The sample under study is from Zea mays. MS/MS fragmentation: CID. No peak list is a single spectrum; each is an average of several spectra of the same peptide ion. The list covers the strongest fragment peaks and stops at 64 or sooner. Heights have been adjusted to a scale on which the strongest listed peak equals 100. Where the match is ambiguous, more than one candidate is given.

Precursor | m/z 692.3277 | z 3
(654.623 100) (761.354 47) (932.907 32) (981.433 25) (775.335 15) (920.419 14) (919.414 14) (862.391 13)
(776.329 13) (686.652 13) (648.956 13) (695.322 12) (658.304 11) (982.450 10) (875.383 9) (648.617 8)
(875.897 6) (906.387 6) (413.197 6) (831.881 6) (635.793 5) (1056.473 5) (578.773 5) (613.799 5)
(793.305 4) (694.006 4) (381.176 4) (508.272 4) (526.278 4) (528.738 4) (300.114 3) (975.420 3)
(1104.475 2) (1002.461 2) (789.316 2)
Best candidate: LPDSIC[Carbamidomethyl]YGLHGTPISC[Carbamidomethyl]ER (confidence 0.99)
Mods: carbamidomethylation on C6 and carbamidomethylation on C16 | Molecular formula: C88H139N25O29S2 | Theoretical neutral mass: 2073.9612 Da | Intensity explained: 82% | Bonds covered: 12 of 17 | Order not fixed by the main ion series: P13-R18
Annotated peaks: 300.11 = internal PDS, 381.18 = y6++, 413.20 = b4, 508.27 = b5-H2O, 526.28 = b5, 528.74 = y9++, 578.77 = b10++, 613.80 = y11++, 654.62 = y17+++, 686.65 = precursor-NH3+++, 695.32 = y12++, 761.35 = y6, 775.34 = y13++, 831.88 = y14++, 862.39 = y7, 875.38 = y15++, 875.90 = y15++ M+1, 906.39 = b8, 919.41 = y8, 920.42 = y8 M+1, 932.91 = y16++, 981.43 = y17++, 1056.47 = y9